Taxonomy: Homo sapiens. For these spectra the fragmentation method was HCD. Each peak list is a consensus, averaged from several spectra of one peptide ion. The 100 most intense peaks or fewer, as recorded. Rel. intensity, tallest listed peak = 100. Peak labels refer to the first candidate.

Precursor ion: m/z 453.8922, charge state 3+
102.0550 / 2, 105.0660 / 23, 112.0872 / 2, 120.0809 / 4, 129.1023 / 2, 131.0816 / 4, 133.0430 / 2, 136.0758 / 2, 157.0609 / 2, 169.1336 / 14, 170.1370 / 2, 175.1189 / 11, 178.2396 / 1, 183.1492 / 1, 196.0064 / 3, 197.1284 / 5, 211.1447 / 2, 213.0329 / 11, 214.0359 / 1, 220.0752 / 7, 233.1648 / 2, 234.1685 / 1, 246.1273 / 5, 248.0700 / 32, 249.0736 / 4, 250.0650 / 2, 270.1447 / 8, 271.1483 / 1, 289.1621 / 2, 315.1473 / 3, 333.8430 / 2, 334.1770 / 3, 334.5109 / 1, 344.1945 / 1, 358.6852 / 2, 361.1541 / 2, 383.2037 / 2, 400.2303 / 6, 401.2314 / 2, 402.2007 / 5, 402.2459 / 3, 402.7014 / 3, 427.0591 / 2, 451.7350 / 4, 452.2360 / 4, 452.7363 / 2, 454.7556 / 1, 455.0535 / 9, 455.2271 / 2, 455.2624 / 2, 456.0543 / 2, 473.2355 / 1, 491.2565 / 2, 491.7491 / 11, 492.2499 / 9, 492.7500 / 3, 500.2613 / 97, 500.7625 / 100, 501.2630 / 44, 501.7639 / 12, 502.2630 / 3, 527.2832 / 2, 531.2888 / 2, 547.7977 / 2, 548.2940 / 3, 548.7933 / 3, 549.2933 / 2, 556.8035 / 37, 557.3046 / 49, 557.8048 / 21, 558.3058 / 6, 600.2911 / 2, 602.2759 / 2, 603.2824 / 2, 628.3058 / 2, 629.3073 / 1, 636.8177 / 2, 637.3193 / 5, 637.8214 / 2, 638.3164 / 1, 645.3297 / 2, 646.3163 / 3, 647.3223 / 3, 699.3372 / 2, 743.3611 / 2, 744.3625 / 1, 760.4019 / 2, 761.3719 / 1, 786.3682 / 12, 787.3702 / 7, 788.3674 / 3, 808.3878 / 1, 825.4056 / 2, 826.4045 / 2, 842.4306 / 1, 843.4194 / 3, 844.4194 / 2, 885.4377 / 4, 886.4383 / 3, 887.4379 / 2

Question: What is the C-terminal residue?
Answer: Arginine (R)

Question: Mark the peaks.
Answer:
* 112.0872 = imm(R-NH3)
* 133.0430 = imm(C(cam))
* 169.1336 = int(PV-CO)
* 170.1370 = int(PV-CO) isotope
* 175.1189 = y1+
* 183.1492 = int(LP-CO)
* 197.1284 = int(PV)
* 211.1447 = int(LP)
* 220.0752 = a2+
* 248.0700 = b2+
* 249.0736 = b2+ isotope
* 333.8430 = y8+++
* 334.1770 = y8+++ isotope
* 334.5109 = y8+++ 2nd isotope
* 358.6852 = y5++
* 361.1541 = b3+
* 383.2037 = y3-NH3+
* 400.2303 = y3+
* 401.2314 = y3+ isotope
* 402.2007 = y6++
* 402.7014 = y6++ isotope
* 451.7350 = y7++
* 452.2360 = y7++ isotope
* 452.7363 = y7++ 2nd isotope
* 491.2565 = y8-H2O++
* 491.7491 = y8-NH3++
* 492.2499 = y8-NH3++ isotope
* 492.7500 = y8-NH3++ 2nd isotope
* 500.2613 = y8++
* 500.7625 = y8++ isotope
* 501.2630 = y8++ 2nd isotope
* 501.7639 = y8++ 3rd isotope
* 547.7977 = y9-H2O++
* 548.2940 = y9-NH3++
* 548.7933 = y9-NH3++ isotope
* 549.2933 = y9-NH3++ 2nd isotope
* 556.8035 = y9++
* 557.3046 = y9++ isotope
* 557.8048 = y9++ 2nd isotope
* 558.3058 = y9++ 3rd isotope
* 600.2911 = int(PVSC(cam)R)
* 628.3058 = y10-NH3++
* 636.8177 = y10++
* 699.3372 = y5-NH3+
* 786.3682 = y6-NH3+
* 787.3702 = y6-NH3+ isotope
* 788.3674 = y6-NH3+ 2nd isotope
* 885.4377 = y7-NH3+
* 886.4383 = y7-NH3+ isotope
* 887.4379 = y7-NH3+ 2nd isotope

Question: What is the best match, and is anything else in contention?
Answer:
- SC(cam)LPVSC(cam)RPQR (confidence 0.99)